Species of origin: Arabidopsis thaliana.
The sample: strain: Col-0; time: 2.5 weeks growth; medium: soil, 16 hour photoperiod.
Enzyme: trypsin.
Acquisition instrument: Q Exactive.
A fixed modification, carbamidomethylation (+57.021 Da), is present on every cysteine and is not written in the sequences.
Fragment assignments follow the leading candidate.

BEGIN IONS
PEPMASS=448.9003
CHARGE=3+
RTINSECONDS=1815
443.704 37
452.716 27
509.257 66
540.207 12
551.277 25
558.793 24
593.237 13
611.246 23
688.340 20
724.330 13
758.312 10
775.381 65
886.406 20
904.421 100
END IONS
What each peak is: y8-H2O^2 at 443.704; y8^2 at 452.716; y9^2 at 509.257; y5 at 551.277; y10^2 at 558.793; y6 at 688.340; y7 at 775.381; y8-H2O at 886.406; y8 at 904.421
Proposed sequence: DLVIESHDAAFK (very strong, 99%)
Chemical formula: C60H93N15O20 | Mass error: +5.2 ppm | Explained intensity: 84% | Bonds covered: 6 of 11 | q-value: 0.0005 | Precursor neutral mass: 1343.679 Da | Order taken from the database: D1-L2, D8-K12